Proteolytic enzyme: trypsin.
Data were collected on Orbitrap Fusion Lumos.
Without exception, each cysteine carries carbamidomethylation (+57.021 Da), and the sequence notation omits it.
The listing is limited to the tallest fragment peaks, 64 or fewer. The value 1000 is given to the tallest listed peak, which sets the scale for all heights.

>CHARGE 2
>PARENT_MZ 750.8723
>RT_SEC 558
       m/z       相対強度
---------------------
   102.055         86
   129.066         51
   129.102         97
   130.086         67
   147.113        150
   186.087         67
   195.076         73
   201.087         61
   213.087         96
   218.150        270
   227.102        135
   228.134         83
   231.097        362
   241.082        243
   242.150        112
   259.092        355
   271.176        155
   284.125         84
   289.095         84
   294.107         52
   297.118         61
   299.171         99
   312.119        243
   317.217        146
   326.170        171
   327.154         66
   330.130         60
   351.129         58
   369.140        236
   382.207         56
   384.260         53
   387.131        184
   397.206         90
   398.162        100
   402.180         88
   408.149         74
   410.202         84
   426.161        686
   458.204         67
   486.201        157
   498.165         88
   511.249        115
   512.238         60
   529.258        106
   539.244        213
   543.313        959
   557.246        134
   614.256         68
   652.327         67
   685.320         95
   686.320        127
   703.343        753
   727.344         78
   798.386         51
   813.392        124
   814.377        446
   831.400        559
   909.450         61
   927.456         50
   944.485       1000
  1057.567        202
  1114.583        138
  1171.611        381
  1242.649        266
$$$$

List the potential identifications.
EEAGGLLQCPEVAK
Match confidence: 0.99
Next best: n/a

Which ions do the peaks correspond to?
* 102.055 = a1
* 129.066 = internal-AG
* 129.102 = y1-H2O
* 130.086 = y1-NH3
* 147.113 = y1
* 186.087 = internal-AGG
* 201.087 = internal-EA
* 218.150 = y2
* 227.102 = internal-PE
* 228.134 = internal-GGL
* 231.097 = a2
* 241.082 = b2-H2O
* 242.150 = internal-LQ
* 259.092 = b2
* 289.095 = internal-QC
* 299.171 = internal-AGGL
* 312.119 = b3-H2O
* 317.217 = y3
* 326.170 = internal-PEV
* 330.130 = b3
* 369.140 = b4-H2O
* 387.131 = internal-CPE
* 397.206 = internal-PEVA
* 402.180 = internal-LQC
* 426.161 = b5-H2O
* 486.201 = internal-CPEV
* 539.244 = b6-H2O
* 543.313 = y5
* 652.327 = b7-H2O
* 686.320 = y6-NH3
* 703.343 = y6
* 813.392 = y7-H2O
* 814.377 = y7-NH3
* 831.400 = y7
* 927.456 = y8-NH3
* 944.485 = y8
* 1057.567 = y9
* 1114.583 = y10
* 1171.611 = y11
* 1242.649 = y12

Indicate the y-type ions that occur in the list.
y1, y2, y3, y5, y6, y7, y8, y9, y10, y11 and y12.

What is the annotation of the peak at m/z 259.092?
That's b2 at m/z 259.092, in other words the first 2 residues (EE), charge 1+.